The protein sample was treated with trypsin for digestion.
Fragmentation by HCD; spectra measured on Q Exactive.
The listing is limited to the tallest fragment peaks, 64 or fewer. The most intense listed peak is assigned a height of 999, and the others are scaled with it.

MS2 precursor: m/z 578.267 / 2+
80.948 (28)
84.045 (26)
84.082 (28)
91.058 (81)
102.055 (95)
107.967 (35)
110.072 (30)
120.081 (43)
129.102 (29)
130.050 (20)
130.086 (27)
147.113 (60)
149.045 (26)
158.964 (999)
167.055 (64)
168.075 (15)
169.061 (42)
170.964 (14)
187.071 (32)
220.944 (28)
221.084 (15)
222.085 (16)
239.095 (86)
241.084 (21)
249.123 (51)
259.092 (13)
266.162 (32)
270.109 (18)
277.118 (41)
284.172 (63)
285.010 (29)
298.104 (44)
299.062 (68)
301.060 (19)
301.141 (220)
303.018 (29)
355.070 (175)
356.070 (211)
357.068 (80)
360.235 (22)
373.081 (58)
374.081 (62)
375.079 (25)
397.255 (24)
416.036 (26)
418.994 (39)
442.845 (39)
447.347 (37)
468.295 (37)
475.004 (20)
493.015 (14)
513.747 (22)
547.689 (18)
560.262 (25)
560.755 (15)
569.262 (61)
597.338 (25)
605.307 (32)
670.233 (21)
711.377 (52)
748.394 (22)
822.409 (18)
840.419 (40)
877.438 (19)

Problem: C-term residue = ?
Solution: Lysine (K).

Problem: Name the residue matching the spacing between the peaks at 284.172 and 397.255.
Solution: The gap equals 113.083 and corresponds to leucine or isoleucine (L/I), which has a residue mass of 113.084.

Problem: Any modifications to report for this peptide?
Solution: Nope.

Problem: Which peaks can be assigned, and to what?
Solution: 84.045 is Imm-E-H2O, 84.082 is Imm-K-NH3, 102.055 is a1, 110.072 is Imm-H, 129.102 is y1-H2O, 130.086 is y1-NH3, 147.113 is y1, 169.061 is b2-H2O, 187.071 is b2, 266.162 is y2-H2O, 284.172 is y2, 298.104 is b3-H2O, 397.255 is y3, 468.295 is y4, 513.747 is y9 2+, 569.262 is precursor-H2O 2+, 597.338 is y5, 670.233 is b6-H2O, 711.377 is y6, 822.409 is y7-H2O, 840.419 is y7

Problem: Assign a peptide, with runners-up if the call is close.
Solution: EGEENEALHK
Reliability: very strong, 99%
Alternative assignments: nothing close

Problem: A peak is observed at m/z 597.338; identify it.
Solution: mz=597.338; ion=y5; description=the last 5 residues (EALHK), charge 1+

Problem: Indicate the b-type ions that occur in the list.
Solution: b2.

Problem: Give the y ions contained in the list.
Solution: y1, y2, y3, y4, y5, y6, y7 and y9.